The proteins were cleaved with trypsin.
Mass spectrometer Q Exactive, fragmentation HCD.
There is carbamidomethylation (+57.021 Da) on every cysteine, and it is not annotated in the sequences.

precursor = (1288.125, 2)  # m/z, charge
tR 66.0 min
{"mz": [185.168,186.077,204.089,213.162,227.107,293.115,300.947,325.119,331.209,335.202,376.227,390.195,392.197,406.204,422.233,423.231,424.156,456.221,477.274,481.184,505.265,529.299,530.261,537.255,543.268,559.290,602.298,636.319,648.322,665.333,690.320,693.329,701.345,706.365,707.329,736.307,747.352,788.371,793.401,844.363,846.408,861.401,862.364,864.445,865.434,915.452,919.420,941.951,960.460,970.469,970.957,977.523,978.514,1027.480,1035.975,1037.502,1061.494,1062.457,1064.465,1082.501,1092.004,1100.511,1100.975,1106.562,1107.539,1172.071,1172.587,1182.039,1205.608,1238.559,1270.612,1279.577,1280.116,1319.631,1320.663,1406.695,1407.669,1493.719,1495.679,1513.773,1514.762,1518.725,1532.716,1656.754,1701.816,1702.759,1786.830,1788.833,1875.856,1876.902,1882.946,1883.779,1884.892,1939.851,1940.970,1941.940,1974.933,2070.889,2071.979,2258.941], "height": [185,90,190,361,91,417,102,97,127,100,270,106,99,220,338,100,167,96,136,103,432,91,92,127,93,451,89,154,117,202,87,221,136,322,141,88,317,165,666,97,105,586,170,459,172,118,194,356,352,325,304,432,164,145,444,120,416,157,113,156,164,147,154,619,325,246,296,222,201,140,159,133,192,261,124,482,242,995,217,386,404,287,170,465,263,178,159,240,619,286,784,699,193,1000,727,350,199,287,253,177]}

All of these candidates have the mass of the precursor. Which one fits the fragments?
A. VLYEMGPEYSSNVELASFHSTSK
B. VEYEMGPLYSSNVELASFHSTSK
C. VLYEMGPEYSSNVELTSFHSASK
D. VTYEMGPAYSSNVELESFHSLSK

Best fit: A
Matched b and y ions by option: 23 for A, 13 for B, 20 for C and 1 for D.

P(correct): 99%
Peaks accounted for: 335.202 y3 | 422.233 y4 | 559.290 y5 | 706.365 y6 | 793.401 y7 | 864.445 y8 | 977.523 y9 | 1106.562 y10 | 1205.608 y11 | 1406.695 y13 | 1493.719 y14 | 747.352 y14 2+ | 1656.754 y15 | 941.951 y17 2+ | 970.469 y18 2+ | 1035.975 y19 2+ | 1100.511 y20 2+ | 1182.039 y21 2+ | 1238.559 y22 2+ | 213.162 b2 | 376.227 b3 | 505.265 b4 | 636.319 b5 | 693.329 b6 | 919.420 b8 | 1082.501 b9 | 846.408 y8-H2O | 960.460 y9-NH3 | 1027.480 y19-NH3 2+ | 1092.004 y20-NH3 2+ | 1064.465 b9-H2O | 185.168 a2 | 477.274 a4 | 665.333 a6 | 1279.577 precursor-NH3 2+ | 406.204 internal-LYE | 424.156 internal-YEM